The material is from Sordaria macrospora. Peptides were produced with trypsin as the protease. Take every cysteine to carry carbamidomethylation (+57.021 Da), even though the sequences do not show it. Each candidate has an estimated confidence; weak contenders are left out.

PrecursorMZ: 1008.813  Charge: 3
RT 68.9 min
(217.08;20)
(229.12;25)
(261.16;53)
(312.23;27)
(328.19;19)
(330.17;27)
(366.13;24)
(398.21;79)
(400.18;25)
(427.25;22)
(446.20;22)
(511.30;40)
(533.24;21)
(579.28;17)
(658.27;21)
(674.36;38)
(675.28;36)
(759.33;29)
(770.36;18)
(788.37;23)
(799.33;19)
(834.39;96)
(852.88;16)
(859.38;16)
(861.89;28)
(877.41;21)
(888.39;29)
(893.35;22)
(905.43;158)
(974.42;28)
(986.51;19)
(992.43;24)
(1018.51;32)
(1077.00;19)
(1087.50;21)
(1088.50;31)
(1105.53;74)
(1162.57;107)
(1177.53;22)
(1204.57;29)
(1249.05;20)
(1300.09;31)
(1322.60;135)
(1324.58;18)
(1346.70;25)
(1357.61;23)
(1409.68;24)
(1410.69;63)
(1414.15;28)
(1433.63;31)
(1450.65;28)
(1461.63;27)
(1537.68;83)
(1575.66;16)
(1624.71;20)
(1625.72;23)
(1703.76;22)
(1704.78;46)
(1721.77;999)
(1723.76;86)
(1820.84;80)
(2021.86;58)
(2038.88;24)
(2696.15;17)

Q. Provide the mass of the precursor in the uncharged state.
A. From (m/z − 1.00728) × 3 we get 3023.417 Da.

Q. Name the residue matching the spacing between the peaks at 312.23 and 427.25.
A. Observed difference: 115.02. Matching residue: aspartate (D). Residue mass: 115.03.

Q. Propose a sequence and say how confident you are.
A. VVLDTGSSNLW[Dioxidation]VPSSQCGSIACYLHNK (high, 90%)

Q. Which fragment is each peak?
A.
1721.77,y15
905.43,y7
1322.60,y11
1162.57,y10
834.39,y6
1537.68,y13
1820.84,y16
398.21,y3
1105.53,y9
2021.86,y17-17
261.16,y2
511.30,y4
674.36,y5
1018.51,y8
1433.63,y12-17
888.39,y7-17
1204.57,b11
1450.65,y12
312.23,b3
330.17,int(LDT)
229.12,int(LD)
400.18,int(PSSQ)
2038.88,y17
446.20,int(NLW[Dioxidation])
427.25,b4
1703.76,y15-18
533.24,int(SNLW[Dioxidation])
1624.71,y14
1249.05,y22^2+
217.08,int(DT)
986.51,b10
328.19,int(VLD)
2696.15,y24-17
852.88,y15-17^2+

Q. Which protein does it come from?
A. Peptidase A1 domain-containing protein (SMACR_03712, A0A8S8ZYK3), residues 100 to 126.